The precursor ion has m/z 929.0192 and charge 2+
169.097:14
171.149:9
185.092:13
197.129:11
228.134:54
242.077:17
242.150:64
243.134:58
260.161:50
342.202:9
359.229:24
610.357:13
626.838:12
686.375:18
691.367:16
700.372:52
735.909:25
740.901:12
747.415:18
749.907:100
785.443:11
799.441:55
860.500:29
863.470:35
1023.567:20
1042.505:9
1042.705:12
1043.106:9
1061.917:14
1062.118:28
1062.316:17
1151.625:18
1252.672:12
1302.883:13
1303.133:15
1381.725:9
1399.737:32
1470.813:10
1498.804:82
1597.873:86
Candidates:
#1 [Gln->pyro-Glu]-QKKEIHLYQTFVVQL (0.99)
Formula: C88H137N21O23
Theoretical neutral mass: 1856.0196 Da
Explained intensity: 79%
Backbone bonds with an ion: 10 of 14
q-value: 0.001
From protein: Cytokine receptor common subunit gamma (IL2RG, P31785)
Residues: 118-132
Taxon: Homo sapiens
Neutral mass: 1856.024 Da
Peak annotations: 228.13 (internal VQ) | 242.15 (y2-H2O) | 243.13 (y2-NH3) | 260.16 (y2) | 342.20 (y3-NH3) | 359.23 (y3) | 610.36 (b5) | 626.84 (b10²⁺) | 691.37 (b11-H2O²⁺) | 700.37 (b11²⁺) | 740.90 (b12-H2O²⁺) | 747.42 (b6) | 749.91 (b12²⁺) | 799.44 (b13²⁺) | 860.50 (b7) | 863.47 (b14²⁺) | 1023.57 (b8) | 1151.63 (b9) | 1252.67 (b10) | 1381.73 (b11-H2O) | 1399.74 (b11) | 1470.81 (a12) | 1498.80 (b12) | 1597.87 (b13)

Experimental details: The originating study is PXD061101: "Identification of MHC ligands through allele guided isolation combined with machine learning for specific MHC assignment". The origin of the sample is Homo sapiens. The study tests how the acetonitrile concentration used to elute MHC class I ligands from C18 cartridges changes which ligands are recovered, including modified peptides and allele-specific ligands. Immunoprecipitated MHC eluates from one cell line lysate were split and eluted with 5%, 20%, 35%, 50% acetonitrile or a sequential mix. The data also support a new MHC class I ligand prediction algorithm. The peptides were measured without protease digestion. MS2 spectra: HCD, acquired on Q Exactive.